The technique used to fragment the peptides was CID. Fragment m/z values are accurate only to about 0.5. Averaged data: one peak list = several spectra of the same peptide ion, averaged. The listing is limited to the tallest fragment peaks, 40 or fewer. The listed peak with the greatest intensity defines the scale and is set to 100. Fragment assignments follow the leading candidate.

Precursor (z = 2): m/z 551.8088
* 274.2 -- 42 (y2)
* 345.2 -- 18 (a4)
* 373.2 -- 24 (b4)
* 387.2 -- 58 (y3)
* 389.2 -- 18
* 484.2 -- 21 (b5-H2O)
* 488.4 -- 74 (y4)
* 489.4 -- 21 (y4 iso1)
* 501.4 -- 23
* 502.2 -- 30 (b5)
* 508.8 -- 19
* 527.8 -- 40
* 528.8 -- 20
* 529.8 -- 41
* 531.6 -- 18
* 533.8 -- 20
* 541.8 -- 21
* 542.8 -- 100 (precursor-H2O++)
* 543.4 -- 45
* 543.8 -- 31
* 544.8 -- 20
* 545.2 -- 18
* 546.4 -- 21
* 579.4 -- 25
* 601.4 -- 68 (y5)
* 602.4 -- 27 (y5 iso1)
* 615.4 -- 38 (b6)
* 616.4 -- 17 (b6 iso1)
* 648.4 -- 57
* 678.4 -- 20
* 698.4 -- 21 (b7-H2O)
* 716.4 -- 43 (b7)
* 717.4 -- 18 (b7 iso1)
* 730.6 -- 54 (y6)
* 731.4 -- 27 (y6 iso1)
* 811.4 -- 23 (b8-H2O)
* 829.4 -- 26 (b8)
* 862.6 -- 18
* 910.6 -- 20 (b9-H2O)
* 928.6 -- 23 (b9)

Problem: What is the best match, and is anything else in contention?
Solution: GSDLELTIVR [confident, 99%]

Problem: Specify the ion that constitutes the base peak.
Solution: At m/z 542.8: precursor-H2O++, corresponding to the whole peptide after loss of water.

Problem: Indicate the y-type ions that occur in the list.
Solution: y2, y3, y4, y5 and y6.

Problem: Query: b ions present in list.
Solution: b4, b5, b6, b7, b8 and b9.